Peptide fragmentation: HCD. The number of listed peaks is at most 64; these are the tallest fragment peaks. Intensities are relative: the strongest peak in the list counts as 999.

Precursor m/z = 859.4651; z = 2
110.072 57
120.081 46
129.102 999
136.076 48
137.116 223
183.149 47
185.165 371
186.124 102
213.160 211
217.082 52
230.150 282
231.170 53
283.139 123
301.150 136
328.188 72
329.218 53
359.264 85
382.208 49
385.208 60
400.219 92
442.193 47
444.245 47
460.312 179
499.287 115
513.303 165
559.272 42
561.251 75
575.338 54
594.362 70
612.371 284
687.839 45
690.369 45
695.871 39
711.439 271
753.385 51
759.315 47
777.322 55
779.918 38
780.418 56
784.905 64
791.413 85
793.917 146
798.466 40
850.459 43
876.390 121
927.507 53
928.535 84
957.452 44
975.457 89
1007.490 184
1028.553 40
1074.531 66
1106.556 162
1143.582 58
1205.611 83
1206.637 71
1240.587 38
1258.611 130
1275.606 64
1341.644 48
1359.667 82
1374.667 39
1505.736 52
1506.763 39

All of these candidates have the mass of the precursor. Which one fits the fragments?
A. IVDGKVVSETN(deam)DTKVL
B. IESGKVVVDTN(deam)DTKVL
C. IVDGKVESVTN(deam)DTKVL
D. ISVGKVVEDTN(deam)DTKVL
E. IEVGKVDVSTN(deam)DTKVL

Choose A, IVDGKVVSETN(deam)DTKVL. Matches (b and y ions) = 24 for A, 12 for B, 21 for C, 12 for D and 12 for E.

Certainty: high
Annotated peaks:
m/z 231.170: y(2)
m/z 359.264: y(3)
m/z 460.312: y(4)
m/z 575.338: y(5)
m/z 690.369: y(6)
m/z 791.413: y(7)
m/z 1007.490: y(9)
m/z 1106.556: y(10)
m/z 1205.611: y(11)
m/z 695.871: y(13)++
m/z 753.385: y(14)++
m/z 213.160: b(2)
m/z 328.188: b(3)
m/z 385.208: b(4)
m/z 513.303: b(5)
m/z 612.371: b(6)
m/z 711.439: b(7)
m/z 798.466: b(8)
m/z 927.507: b(9)
m/z 1028.553: b(10)
m/z 1143.582: b(11)
m/z 1258.611: b(12)
m/z 1359.667: b(13)
m/z 793.917: b(15)++
m/z 594.362: b(6)-H2O
m/z 1240.587: b(12)-H2O
m/z 1341.644: b(13)-H2O
m/z 784.905: b(15)-H2O++
m/z 185.165: a(2)
m/z 850.459: parent-H2O++
m/z 186.124: internal GK
m/z 217.082: internal SE
m/z 230.150: internal TK
m/z 301.150: internal DGK
m/z 329.218: internal TKV
m/z 400.219: internal VDGK
m/z 444.245: internal DTKV